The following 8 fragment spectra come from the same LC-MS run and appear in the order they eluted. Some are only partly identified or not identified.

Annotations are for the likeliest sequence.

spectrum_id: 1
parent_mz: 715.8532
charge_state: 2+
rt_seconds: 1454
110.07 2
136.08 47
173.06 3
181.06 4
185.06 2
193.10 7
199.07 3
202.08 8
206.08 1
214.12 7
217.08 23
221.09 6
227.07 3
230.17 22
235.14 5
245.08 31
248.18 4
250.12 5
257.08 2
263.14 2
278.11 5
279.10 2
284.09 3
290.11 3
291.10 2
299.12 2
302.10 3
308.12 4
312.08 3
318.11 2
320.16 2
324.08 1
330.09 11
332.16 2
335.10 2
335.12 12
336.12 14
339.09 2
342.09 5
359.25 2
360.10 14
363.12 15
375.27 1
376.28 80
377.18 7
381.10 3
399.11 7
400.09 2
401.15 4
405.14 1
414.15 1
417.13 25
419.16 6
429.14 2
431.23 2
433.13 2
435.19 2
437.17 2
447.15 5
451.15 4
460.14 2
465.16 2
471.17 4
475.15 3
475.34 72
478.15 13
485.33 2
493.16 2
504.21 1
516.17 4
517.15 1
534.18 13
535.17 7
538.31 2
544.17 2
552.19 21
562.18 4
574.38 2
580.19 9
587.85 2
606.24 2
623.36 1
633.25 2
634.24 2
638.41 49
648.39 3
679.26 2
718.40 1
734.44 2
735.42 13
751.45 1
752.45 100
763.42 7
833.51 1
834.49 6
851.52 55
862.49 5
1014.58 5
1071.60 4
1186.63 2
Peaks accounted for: 376.28 y1 +K(+229.16); 475.34 y2 +V; 638.41 y3 +Y; 752.45 y4 +N; 851.52 y5 +V; 1014.58 y6 +Y; 1071.60 y7 +G; 1186.63 y8 +D; 245.08 b2 +DE; 360.10 b3 +D; 417.13 b4 +G; 580.19 b5 +Y; 679.26 b6 +V; 359.25 y1-NH3; 734.44 y4-H2O; 735.42 y4-NH3; 834.49 y5-NH3; 227.07 b2-H2O; 342.09 b3-H2O; 399.11 b4-H2O; 562.18 b5-H2O; 217.08 a2; 552.19 a5; 173.06 internal DG; 193.10 internal GY-CO; 214.12 internal VN; 221.09 internal GY; 235.14 internal YV-CO; 250.12 internal NY-CO; 263.14 internal YV; 278.11 internal NY; 284.09 internal EDG-H2O; 302.10 internal EDG; 320.16 internal GYV; 336.12 internal DGY; 377.18 internal YVN; 435.19 internal DGYV; 465.16 internal EDGY; 136.08 immonium Y; 230.17 tag ion
Hits:
1. DEDGYVNYVK(+229.16)	99%
Formula: C61[13C]4H96N13[15N]O22 | Precursor error: -0.7 ppm | Explained intensity: 77% | Bonds covered: 8 of 9

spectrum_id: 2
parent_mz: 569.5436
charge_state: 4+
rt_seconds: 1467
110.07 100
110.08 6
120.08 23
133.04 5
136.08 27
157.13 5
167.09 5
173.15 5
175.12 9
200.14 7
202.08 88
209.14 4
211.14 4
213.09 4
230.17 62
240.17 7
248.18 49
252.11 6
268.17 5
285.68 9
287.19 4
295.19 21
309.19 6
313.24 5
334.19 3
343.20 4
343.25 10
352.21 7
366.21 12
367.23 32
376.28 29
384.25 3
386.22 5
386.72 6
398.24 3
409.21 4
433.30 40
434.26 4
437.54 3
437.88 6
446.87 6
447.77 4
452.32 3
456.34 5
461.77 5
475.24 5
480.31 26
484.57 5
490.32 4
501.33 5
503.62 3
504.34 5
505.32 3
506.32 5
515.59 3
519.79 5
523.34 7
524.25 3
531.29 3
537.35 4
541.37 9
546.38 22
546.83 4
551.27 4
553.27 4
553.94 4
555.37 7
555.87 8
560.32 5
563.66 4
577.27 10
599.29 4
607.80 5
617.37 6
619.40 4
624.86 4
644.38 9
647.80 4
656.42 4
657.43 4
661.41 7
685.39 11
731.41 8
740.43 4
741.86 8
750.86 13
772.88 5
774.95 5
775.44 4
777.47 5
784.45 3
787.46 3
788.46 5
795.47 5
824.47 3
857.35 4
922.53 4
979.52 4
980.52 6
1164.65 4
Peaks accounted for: 376.28 y1 +K(+229.16); 433.30 y2 +G; 546.38 y3 +L; 661.41 y4 +D; 824.47 y5 +Y; 772.88 y11++; 599.29 y13+++ +HN; 367.23 b1 +(+229.16)-H; 480.31 b2 +I; 617.37 b3 +H; 309.19 b3++; 731.41 b4 +N; 366.21 b4++; 446.87 b9+++; 484.57 b10+++ +I; 577.27 b12+++ +YD; 644.38 y4-NH3; 452.32 a2; 110.07 immonium H; 136.08 immonium Y; 230.17 tag ion
Hits:
1. (+229.16)-HIHNPTDQQIYDLGK(+229.16), carrying a calcium ion in place of two protons (+37.947 Da) at an undetermined site	45%
2. (+229.16)-HLHNPTDQQIYDLGK(+229.16) + a calcium ion in place of two protons (+37.947 Da) (site open)	45%
The I/L forms fit the peaks equally well.

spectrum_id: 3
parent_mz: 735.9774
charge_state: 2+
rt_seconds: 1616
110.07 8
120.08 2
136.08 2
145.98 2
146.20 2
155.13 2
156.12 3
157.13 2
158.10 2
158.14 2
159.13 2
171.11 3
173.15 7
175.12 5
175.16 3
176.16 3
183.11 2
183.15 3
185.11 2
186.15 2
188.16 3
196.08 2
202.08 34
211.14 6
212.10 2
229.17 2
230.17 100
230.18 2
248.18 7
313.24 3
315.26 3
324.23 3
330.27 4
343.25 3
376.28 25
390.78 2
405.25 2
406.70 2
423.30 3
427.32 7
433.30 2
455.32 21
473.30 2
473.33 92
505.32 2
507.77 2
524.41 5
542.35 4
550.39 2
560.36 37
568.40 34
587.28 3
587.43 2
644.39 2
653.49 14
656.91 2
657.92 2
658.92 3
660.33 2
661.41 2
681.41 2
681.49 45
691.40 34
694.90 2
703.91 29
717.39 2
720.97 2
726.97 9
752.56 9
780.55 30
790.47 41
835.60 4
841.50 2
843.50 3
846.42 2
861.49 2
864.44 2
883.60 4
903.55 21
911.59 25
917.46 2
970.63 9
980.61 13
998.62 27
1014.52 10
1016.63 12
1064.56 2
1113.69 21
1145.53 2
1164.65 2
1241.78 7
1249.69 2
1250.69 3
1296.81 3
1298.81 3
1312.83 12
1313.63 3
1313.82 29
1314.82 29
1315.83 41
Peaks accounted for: 376.28 y1 +K(+229.16); 473.33 y2 +P; 560.36 y3 +S; 691.40 y4 +M; 790.47 y5 +V; 903.55 y6 +I; 1016.63 y7 +L; 1113.69 y8 +P; 455.32 b2 +K(+229.16)P; 568.40 b3 +L; 681.49 b4 +I; 780.55 b5 +V; 390.78 b5++; 911.59 b6 +M; 998.62 b7 +S; 542.35 y3-H2O; 550.39 b3-H2O; 980.61 b7-H2O; 330.27 a1; 427.32 a2; 653.49 a4; 752.56 a5; 883.60 a6; 970.63 a7; 726.97 precursor-H2O++; 183.15 internal PL-CO; 211.14 internal PL; 324.23 internal PLI; 423.30 internal PLIV; 230.17 tag ion
Hits:
1. K(+229.16)PLIVMSPK(+229.16)	98%
Formula: C63[13C]8H125N13[15N]2O15S | Precursor error: -0.5 ppm | Explained intensity: 65% | Bonds covered: 8 of 8

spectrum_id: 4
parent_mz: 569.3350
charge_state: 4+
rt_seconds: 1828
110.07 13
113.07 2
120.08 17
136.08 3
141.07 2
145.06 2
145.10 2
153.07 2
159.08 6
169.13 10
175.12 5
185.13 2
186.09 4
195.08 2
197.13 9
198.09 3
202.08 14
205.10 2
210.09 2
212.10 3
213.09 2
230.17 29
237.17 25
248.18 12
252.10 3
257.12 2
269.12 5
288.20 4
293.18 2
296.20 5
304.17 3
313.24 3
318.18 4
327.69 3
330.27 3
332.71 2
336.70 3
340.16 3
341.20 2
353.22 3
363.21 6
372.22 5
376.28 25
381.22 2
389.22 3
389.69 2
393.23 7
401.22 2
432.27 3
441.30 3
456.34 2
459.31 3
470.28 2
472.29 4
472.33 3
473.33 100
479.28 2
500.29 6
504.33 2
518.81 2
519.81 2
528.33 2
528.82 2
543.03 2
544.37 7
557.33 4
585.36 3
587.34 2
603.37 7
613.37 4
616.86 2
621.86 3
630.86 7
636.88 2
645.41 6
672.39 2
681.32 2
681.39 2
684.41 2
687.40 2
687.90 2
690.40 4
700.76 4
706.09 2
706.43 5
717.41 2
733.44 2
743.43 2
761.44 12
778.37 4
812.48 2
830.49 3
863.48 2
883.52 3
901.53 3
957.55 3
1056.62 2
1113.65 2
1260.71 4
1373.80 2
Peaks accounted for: 376.28 y1 +K(+229.16); 473.33 y2 +P; 237.17 y2++; 544.37 y3 +A; 645.41 y4 +T; 830.49 y6 +GQ; 901.53 y7 +A; 706.09 y17+++; 159.08 b2 +AS; 761.44 b6; 381.22 b6++; 957.55 b8 +PV; 479.28 b8++; 1056.62 b9 +V; 528.82 b9++; 1113.65 b10 +G; 557.33 b10++; 1260.71 b11 +F; 630.86 b11++; 1373.80 b12 +I; 687.40 b12++; 812.48 y6-H2O; 883.52 y7-H2O; 141.07 b2-H2O; 198.09 b3-H2O; 743.43 b6-H2O; 372.22 b6-H2O++; 470.28 b8-H2O++; 519.81 b9-H2O++; 621.86 b11-H2O++; 733.44 a6; 145.06 internal SG; 169.13 internal PV-CO; 185.13 internal IA; 186.09 internal GQ; 197.13 internal PV; 205.10 internal GF; 257.12 internal AGQ; 296.20 internal PVV; 304.17 internal VGF; 318.18 internal GFI; 353.22 internal PVVG; 389.22 internal GFIA; 441.30 internal TK(+229.16)-H2O; 459.31 internal TK(+229.16); 500.29 internal PVVGF; 603.37 internal GSTK(+229.16); 613.37 internal PVVGFI; 120.08 immonium F; 230.17 tag ion; 687.90 b12++ iso1
Hits:
1. ASGSTK(+229.16)PVVGFIAGQTAPK(+229.16)	99%
Formula: C97[13C]8H174N24[15N]2O29 | Precursor error: -1.8 ppm | Explained intensity: 69% | Bonds covered: 12 of 18

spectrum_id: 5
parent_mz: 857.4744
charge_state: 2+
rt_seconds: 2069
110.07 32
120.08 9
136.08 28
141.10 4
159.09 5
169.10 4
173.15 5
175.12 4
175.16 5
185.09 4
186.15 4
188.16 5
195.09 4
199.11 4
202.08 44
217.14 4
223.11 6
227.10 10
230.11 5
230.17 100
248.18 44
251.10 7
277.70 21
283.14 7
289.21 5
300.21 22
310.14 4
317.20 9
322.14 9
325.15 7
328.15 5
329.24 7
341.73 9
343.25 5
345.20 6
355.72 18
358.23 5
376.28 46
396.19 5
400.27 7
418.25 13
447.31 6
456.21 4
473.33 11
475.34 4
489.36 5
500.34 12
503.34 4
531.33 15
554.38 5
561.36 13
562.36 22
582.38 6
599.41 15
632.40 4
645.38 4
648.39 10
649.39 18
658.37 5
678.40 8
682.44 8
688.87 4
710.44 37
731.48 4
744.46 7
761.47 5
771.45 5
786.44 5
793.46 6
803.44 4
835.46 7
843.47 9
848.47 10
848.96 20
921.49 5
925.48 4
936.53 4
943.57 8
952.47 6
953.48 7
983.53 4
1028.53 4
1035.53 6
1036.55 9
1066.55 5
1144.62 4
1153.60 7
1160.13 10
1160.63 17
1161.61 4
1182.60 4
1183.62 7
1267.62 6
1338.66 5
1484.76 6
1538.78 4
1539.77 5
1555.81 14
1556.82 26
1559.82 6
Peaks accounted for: 376.28 y1 +K(+229.16); 447.31 y2 +A; 561.36 y3 +N; 648.39 y4 +S; 761.47 y5 +L; 921.49 y6 +C(+57.02); 1035.53 y7 +N; 1182.60 y8 +F; 317.20 b1 +(+229.16)-S; 418.25 b2 +T; 531.33 b3 +L; 678.40 b4 +F; 952.47 b6 +NC(+57.02); 744.46 y5-NH3; 289.21 a1; 503.34 a3; 848.47 precursor-NH3++; 120.08 immonium F; 230.17 tag ion; 562.36 y3 iso1; 649.39 y4 iso1; 953.48 b6 iso1
Hits:
1. (+229.16)-STLFNC(+57.02)LSNAK(+229.16) as its M+1 isotope	99%
Formula: C69[13C]8H127N17[15N]2O22S | Explained intensity: 32% | Bonds covered: 10 of 10

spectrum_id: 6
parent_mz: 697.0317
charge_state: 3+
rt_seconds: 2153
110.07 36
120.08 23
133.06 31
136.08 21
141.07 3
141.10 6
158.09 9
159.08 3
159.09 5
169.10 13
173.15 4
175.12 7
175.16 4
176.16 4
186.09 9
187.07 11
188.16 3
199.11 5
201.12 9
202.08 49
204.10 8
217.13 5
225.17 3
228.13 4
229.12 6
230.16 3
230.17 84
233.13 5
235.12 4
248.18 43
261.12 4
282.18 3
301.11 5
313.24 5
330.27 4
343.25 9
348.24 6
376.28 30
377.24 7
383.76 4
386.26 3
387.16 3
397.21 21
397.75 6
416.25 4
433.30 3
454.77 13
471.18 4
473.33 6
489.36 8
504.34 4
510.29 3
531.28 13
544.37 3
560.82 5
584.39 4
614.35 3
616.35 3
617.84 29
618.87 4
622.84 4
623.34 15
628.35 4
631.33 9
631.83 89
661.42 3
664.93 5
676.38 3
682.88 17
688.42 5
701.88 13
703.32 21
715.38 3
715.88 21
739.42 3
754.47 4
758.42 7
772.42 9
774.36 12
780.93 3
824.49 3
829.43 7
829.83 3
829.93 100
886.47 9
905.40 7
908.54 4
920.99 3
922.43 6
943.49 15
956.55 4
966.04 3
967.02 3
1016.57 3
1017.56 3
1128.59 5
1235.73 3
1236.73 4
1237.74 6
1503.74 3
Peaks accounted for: 133.06 y1 +N; 204.10 y2 +A; 416.25 b1 +(+229.16)-W; 531.28 b2 +D; 703.32 b4 +GD; 774.36 b5 +A; 905.40 b6 +M; 631.83 b7++ +K(+229.16); 715.88 b9++ +PA; 772.42 b10++ +L; 829.93 b11++ +D; 886.47 b12++ +I; 943.49 b13++ +N; 186.09 y2-H2O; 187.07 y2-NH3; 301.11 y3-NH3; 282.18 internal PAL; 397.21 internal PALD; 510.29 internal PALDI; 159.09 immonium W; 230.17 tag ion
Hits:
1. (+229.16)-WDGDAMK(+229.16)PALDINAN	99%
Formula: C86[13C]8H147N21[15N]2O28S | Precursor error: +0.8 ppm | Explained intensity: 44% | Bonds covered: 12 of 14 | Termini: one end was not made by the enzyme

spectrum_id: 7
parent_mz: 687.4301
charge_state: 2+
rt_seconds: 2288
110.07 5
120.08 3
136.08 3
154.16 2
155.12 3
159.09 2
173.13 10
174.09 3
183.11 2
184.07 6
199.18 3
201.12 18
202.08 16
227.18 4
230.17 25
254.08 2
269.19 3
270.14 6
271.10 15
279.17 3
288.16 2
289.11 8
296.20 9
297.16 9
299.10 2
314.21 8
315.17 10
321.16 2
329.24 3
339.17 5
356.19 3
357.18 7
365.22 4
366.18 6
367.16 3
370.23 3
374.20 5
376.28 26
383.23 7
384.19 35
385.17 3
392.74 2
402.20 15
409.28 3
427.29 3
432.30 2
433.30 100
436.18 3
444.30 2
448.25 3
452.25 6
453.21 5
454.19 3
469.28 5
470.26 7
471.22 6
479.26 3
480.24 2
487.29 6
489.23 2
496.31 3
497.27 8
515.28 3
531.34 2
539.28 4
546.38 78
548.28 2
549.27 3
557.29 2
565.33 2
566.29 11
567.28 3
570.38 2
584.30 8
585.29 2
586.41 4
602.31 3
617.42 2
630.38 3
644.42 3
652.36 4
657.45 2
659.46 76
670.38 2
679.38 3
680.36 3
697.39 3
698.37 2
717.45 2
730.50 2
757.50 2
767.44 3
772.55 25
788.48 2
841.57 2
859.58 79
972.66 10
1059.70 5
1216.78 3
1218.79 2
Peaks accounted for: 376.28 y1 +K(+229.16); 433.30 y2 +G; 546.38 y3 +L; 659.46 y4 +L; 772.55 y5 +I; 859.58 y6 +S; 972.66 y7 +I; 1059.70 y8 +S; 201.12 b2 +LS; 315.17 b3 +N; 402.20 b4 +S; 515.28 b5 +I; 602.31 b6 +S; 841.57 y6-H2O; 183.11 b2-H2O; 297.16 b3-H2O; 384.19 b4-H2O; 385.17 b4-NH3; 497.27 b5-H2O; 584.30 b6-H2O; 585.29 b6-NH3; 697.39 b7-H2O; 698.37 b7-NH3; 173.13 a2; 374.20 a4; 487.29 a5; 199.18 internal IL-CO; 227.18 internal IL; 270.14 internal SIS-H2O; 271.10 internal SNS-H2O; 288.16 internal SIS; 289.11 internal SNS; 296.20 internal ISI-H2O; 314.21 internal ISI; 427.29 internal ISIL; 230.17 tag ion
Hits:
1. LSNSISILLGK(+229.16)	50%
2. LSNSISLLLGK(+229.16)	50%
The I/L forms fit the peaks equally well.

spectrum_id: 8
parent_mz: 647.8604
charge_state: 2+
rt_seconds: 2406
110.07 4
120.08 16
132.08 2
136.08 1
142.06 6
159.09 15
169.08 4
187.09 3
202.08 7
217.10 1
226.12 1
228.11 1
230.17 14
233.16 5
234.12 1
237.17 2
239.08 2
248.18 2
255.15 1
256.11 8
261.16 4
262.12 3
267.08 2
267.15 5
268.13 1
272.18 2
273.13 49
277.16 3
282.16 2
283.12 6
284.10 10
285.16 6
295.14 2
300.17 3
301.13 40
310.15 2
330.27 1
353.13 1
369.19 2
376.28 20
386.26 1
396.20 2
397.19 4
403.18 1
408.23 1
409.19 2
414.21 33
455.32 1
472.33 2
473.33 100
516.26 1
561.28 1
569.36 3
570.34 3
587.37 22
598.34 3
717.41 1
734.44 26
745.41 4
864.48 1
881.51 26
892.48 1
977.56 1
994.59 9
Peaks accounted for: 376.28 y1 +K(+229.16); 473.33 y2 +P; 587.37 y3 +N; 734.44 y4 +F; 881.51 y5 +F; 994.59 y6 +L; 301.13 b2 +NW; 414.21 b3 +L; 561.28 b4 +F; 455.32 y2-H2O; 569.36 y3-H2O; 570.34 y3-NH3; 717.41 y4-NH3; 864.48 y5-NH3; 977.56 y6-NH3; 283.12 b2-H2O; 284.10 b2-NH3; 396.20 b3-H2O; 397.19 b3-NH3; 273.13 a2; 233.16 internal LF-CO; 234.12 internal FN-CO; 261.16 internal LF; 262.12 internal FN; 267.15 internal FF-CO; 272.18 internal WL-CO; 295.14 internal FF; 300.17 internal WL; 408.23 internal LFF; 409.19 internal FFN; 120.08 immonium F; 159.09 immonium W; 230.17 tag ion
Hits:
1. NWLFFNPK(+229.16)	99%
Formula: C62[13C]4H92N13[15N]O13 | Precursor error: -0.8 ppm | Explained intensity: 85% | Bonds covered: 6 of 7

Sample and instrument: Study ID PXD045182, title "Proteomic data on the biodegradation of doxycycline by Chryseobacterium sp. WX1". The biological material was derived from Chryseobacterium sp. P567. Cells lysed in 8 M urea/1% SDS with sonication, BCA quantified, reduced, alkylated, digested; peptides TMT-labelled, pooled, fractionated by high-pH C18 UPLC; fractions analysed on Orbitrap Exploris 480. Sample conditions: strain: WX1; material: cells; time: 24 h; medium: doxycycline degradation medium. Protein digestion was performed with trypsin. Instrument and fragmentation method: Orbitrap Exploris 480, HCD.